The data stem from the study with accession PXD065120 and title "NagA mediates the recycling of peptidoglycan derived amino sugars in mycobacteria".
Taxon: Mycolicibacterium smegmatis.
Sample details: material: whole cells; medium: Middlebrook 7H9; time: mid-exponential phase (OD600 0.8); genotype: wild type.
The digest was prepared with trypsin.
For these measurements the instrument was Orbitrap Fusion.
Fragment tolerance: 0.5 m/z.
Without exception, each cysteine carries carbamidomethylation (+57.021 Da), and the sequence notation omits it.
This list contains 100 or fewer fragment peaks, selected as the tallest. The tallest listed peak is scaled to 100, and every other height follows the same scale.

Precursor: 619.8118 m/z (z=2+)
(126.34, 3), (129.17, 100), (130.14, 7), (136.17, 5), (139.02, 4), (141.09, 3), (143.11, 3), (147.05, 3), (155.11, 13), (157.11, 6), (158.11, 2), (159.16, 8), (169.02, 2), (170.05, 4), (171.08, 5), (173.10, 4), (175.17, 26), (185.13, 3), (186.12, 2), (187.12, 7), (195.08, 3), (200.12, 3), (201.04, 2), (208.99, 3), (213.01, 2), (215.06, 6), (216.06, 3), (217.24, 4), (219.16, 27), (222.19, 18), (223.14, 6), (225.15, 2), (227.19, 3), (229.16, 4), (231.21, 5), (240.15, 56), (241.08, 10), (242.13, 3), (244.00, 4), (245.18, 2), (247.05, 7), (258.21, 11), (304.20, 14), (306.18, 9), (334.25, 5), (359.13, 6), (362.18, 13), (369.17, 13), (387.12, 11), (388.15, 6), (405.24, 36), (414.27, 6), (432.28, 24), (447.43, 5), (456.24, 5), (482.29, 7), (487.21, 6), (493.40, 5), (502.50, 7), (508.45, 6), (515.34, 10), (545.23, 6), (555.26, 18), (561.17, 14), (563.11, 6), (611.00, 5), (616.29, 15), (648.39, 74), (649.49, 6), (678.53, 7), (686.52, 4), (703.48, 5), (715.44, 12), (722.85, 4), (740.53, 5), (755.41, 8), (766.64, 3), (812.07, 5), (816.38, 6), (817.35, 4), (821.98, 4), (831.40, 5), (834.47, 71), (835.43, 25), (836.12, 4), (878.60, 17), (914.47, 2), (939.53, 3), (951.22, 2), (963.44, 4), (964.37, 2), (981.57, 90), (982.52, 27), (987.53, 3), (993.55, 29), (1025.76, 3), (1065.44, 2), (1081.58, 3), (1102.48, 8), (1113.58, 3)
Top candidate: EKFWSEGSLR (very strong)
Modified residues: none | Theoretical neutral mass: 1237.6091 Da | Mass error: -0.1 ppm | Share of listed intensity explained: 45% | Cleavages seen: 6 of 9 | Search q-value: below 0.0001 | Precursor neutral mass: 1237.609 Da | Order taken from the database: S5-E6, G7-L9
Peak assignments: y8+ (981.57), y6+ (648.39), y7+ (834.47), b2-H2O+ (240.15), b3+ (405.24), y8+ M+1 (982.52), y1+ (175.17), y7+ M+1 (835.43), y4+ (432.28), y9++ (555.26), b2+ (258.21), b3-H2O+ (387.12), imm(W) (159.16), y6+ M+1 (649.49), y1-H2O+ (157.11), y4-H2O+ (414.27)